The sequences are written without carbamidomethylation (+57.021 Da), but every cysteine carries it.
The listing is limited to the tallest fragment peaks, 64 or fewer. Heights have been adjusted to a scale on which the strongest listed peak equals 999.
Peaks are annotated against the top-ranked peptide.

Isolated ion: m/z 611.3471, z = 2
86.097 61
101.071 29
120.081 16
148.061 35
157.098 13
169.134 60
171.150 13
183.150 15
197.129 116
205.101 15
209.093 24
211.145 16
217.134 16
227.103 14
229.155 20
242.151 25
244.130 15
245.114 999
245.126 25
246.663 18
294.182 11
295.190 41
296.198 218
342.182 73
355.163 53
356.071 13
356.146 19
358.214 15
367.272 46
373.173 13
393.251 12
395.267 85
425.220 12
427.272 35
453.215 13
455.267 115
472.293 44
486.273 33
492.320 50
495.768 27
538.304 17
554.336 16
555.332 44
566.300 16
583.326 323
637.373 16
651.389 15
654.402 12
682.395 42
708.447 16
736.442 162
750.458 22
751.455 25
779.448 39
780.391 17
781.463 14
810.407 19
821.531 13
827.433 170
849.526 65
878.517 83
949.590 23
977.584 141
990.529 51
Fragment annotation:
ion	m/z
y1 +E	148.061
y2 +P	245.114
y3 +Q	373.173
y7	827.433
b2 +PV	197.129
b3 +V	296.198
b4 +V	395.267
b5 +P	492.320
b7 +PF	736.442
b8 +L	849.526
b9 +Q	977.584
y2-H2O	227.103
y3-H2O	355.163
y3-NH3	356.146
y7-NH3	810.407
a2	169.134
a4	367.272
a7	708.447
a8	821.531
a9	949.590
int(LQ)	242.151
int(VPP)	294.182
int(PPF)	342.182
int(PFL)	358.214
int(VVPP)	393.251
int(PPFL)	455.267
int(PFLQ)	486.273
int(PPFLQ)	583.326
L/I immonium	86.097
Q immonium	101.071
F immonium	120.081
Shortlist: {"PVVVPPFLQPE": "99%"}
Theoretical neutral mass: 1220.6805 Da; Bond coverage: 8 of 10; From protein: Beta-casein (CSN2, P02666); Taxon: Bos taurus; Precursor neutral mass: 1220.680 Da; Order not fixed by the main ion series: P1-V2, P6-F7

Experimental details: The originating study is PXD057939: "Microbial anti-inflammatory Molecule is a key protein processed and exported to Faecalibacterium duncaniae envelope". Sample: Faecalibacterium duncaniae. Digestion protocol: none (no protease). The fragmentation method was HCD, and the measurements were made on Orbitrap Fusion Lumos.